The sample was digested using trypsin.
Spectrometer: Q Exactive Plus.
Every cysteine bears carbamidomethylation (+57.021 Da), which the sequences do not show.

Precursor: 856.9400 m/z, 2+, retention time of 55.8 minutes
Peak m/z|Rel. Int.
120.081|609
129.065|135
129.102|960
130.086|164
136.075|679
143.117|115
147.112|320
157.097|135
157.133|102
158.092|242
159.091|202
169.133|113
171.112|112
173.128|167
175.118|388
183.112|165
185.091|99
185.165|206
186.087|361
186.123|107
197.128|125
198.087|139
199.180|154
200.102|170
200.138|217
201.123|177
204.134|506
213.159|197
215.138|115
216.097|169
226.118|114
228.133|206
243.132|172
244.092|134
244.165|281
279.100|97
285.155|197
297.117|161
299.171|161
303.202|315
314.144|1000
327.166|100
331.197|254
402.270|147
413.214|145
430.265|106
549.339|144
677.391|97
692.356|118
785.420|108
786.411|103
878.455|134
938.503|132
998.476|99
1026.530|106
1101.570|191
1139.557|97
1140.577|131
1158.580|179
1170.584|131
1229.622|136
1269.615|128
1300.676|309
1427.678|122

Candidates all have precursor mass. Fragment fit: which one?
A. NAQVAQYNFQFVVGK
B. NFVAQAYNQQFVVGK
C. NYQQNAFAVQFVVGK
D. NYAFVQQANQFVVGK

Option A.

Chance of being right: 99%
Matched peaks: y1+ 147.112, y2+ 204.134, y3+ 303.202, y4+ 402.270, y5+ 549.339, y6+ 677.391, y8+ 938.503, y9+ 1101.570, y10+ 1229.622, y11+ 1300.676, b2+ 186.087, b3+ 314.144, b4+ 413.214, y1-H2O+ 129.102, y1-NH3+ 130.086, y2-H2O+ 186.123, b3-NH3+ 297.117, a2+ 158.092, internal VA-CO 143.117, internal VG 157.097, internal VA 171.112, internal AQ 200.102, internal QV-CO 200.138, internal QV 228.133, internal AQV 299.171, F immonium 120.081, Y immonium 136.075